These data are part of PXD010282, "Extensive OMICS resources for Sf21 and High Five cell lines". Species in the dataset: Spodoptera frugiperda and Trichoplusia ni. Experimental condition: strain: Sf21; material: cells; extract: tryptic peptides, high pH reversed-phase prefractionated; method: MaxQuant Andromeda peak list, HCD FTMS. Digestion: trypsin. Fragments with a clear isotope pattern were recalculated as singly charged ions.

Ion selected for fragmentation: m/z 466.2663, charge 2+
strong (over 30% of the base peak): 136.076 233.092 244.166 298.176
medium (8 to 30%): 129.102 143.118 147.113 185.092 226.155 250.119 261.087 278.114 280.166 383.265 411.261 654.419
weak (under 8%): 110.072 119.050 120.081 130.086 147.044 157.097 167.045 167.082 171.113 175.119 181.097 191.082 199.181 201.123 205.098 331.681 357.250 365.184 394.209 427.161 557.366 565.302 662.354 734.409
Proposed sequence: YNPSLIPK
Posterior probability: 0.99
Alternative assignments: none
Formula: C44H70N10O12 | Matched intensity: 72% | Backbone bonds with an ion: 5 of 7 | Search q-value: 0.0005 | Observed mass: 930.518 Da
Interpreted peaks:
mz,ion
136.08,Imm-Y
244.17,y2
298.18,int PSL
654.42,y6
280.17,int PSL-H2O
261.09,b2-NH3
129.10,y1-H2O
411.26,int PSLI
278.11,b2
147.11,y1
226.16,y2-H2O
185.09,int PS
250.12,a2
167.08,int PS-H2O
557.37,y5
130.09,y1-NH3
357.25,y3
201.12,int SL
157.10,int PS-CO